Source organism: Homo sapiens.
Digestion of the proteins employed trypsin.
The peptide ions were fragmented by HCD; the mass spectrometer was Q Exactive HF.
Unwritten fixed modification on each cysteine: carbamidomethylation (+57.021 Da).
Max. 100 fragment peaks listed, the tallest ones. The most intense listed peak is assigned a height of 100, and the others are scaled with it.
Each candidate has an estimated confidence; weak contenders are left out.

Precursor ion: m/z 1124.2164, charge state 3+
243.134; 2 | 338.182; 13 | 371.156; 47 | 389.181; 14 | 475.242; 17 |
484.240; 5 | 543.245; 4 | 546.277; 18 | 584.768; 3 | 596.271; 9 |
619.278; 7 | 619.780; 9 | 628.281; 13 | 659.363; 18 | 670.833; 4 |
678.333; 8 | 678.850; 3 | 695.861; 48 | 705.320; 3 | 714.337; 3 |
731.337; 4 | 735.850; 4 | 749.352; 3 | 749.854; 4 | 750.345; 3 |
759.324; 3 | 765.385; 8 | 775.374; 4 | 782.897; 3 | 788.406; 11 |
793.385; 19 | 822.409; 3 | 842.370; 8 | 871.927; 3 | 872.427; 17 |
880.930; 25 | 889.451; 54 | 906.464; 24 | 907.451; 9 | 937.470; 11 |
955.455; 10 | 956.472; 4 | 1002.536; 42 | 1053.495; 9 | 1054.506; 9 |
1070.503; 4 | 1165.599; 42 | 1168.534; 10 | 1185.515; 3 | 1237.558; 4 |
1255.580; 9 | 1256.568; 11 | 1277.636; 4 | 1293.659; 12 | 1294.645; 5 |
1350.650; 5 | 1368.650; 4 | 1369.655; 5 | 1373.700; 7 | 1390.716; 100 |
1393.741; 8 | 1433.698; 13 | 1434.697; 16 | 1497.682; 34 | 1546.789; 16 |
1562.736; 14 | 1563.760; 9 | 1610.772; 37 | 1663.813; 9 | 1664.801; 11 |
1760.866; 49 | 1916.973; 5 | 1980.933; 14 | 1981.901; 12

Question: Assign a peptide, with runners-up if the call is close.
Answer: LAQDDLHIM[Oxidation]DSLELPTGDPQYLTELAHYR (prob. 99%)

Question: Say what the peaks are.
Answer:
243.134,int LE
338.182,y2
371.156,int PTGD
389.181,int PQY
475.242,y3
543.245,b5
546.277,y4
584.768,b10 2+
596.271,int PTGDPQ
619.278,b11-H2O 2+
619.780,b11-NH3 2+
628.281,b11 2+
659.363,y5
695.861,y11 2+
749.352,b13 2+
749.854,b13 2+ isotope
765.385,a7
775.374,b7-H2O
788.406,y6
793.385,b7
871.927,y15-H2O 2+
872.427,y7-NH3
880.930,y15 2+
889.451,y7
906.464,b8
937.470,y16 2+
1002.536,y8
1053.495,b9
1054.506,b9 isotope
1165.599,y9
1168.534,b10
1237.558,b11-H2O
1255.580,b11
1293.659,y10
1350.650,b12-H2O
1368.650,b12
1369.655,b12 isotope
1373.700,y11-NH3
1390.716,y11
1433.698,b13-CH4SO
1434.697,b13-CH4SO isotope
1497.682,b13
1562.736,y13
1610.772,b14
1663.813,y14
1760.866,y15
1980.933,b18

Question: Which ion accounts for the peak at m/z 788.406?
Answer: Ion y6 is the peak at m/z 788.406: the last 6 residues (ELAHYR), charge 1+.

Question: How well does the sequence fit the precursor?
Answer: m/z (calc) = 1124.2135; error = +2.6 ppm.

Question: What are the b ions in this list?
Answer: b5, b7, b8, b9, b10, b11, b12, b13, b14 and b18.

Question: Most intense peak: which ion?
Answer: The annotation at m/z 1390.716 is y11, which stands for the last 11 residues (PQYLTELAHYR), charge 1+.